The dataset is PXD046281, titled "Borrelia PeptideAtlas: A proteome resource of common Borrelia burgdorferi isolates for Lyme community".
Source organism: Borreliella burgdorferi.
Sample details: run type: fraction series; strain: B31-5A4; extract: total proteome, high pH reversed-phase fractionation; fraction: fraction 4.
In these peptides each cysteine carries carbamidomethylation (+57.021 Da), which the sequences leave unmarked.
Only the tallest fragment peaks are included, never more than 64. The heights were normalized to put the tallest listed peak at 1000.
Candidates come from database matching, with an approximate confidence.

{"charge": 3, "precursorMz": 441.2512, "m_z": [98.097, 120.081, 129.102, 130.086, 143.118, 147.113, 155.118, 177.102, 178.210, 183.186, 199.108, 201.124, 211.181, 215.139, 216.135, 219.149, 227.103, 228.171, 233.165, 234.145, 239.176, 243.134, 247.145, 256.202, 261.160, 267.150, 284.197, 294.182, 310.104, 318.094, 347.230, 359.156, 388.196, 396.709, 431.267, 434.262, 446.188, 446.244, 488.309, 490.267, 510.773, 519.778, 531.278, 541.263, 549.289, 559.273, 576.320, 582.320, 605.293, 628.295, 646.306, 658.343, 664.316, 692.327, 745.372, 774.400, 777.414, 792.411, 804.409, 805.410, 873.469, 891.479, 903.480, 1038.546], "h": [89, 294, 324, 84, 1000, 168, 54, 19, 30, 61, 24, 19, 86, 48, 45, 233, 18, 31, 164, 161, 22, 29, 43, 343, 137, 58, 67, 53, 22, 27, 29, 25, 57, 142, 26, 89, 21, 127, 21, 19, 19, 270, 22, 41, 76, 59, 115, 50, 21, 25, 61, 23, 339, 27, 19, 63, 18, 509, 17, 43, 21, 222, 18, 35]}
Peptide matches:
1. (ac)-KIFKLIFY(ph)K | 85%
2. K(ac)IFKLIFY(ph)K | 5%
Same sequence; the site is what is uncertain.
Modifications: acetylation on the N-terminus and phosphorylation on Y8 | Mass error: +5.3 ppm | Matched intensity: 53% | Observed mass: 1320.732 Da
Matched peaks, taking the likeliest candidate: 120.08 (immonium F); 129.10 (y1-H2O); 130.09 (y1-NH3); 143.12 (a1); 147.11 (y1); 216.14 (b3 2+); 233.17 (internal-IF-CO); 256.20 (a2); 261.16 (internal-IF); 284.20 (b2); 431.27 (b3); 446.24 (y6 2+); 519.78 (y7 2+); 576.32 (y8 2+); 891.48 (y6); 1038.55 (y7)